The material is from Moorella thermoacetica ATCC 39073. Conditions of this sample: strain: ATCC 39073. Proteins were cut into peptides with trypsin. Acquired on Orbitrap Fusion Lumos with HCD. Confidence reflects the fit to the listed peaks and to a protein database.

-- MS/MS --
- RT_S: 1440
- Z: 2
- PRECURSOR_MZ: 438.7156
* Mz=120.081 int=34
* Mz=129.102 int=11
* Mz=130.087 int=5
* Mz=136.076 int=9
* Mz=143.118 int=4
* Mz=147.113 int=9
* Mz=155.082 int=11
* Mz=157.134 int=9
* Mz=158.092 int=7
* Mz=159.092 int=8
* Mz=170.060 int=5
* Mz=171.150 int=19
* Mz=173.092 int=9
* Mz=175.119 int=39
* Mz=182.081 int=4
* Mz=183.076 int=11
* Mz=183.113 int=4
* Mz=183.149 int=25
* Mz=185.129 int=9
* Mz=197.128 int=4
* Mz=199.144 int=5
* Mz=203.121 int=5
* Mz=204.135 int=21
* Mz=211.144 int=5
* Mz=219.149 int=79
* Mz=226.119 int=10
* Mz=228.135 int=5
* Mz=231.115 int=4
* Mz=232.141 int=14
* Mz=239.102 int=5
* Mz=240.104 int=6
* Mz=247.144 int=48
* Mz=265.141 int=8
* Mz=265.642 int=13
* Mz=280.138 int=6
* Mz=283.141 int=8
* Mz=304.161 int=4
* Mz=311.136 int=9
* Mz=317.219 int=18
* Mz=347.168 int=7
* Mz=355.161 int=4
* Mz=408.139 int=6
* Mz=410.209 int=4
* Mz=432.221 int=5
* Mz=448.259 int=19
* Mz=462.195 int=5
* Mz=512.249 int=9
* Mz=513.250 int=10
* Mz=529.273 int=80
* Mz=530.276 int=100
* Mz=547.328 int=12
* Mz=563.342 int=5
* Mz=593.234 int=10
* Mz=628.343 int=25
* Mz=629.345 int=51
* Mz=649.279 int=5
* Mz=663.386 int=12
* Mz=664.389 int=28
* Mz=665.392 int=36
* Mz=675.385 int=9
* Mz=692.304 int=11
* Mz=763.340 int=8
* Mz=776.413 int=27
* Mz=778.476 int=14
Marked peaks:
  157.134 a2
  158.092 y1-NH3
  175.119 y1
  185.129 b2
  232.141 y2
  347.168 y3
  462.195 y4
  512.249 b5-H2O
  593.234 y5
  692.304 y6
  763.340 y7
What it could be:
1) IAVMDN[Deamidated]GR | good
Formula: C35H61N11O13S
Mass error: -0.5 ppm
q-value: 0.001
Measured neutral mass: 875.417 Da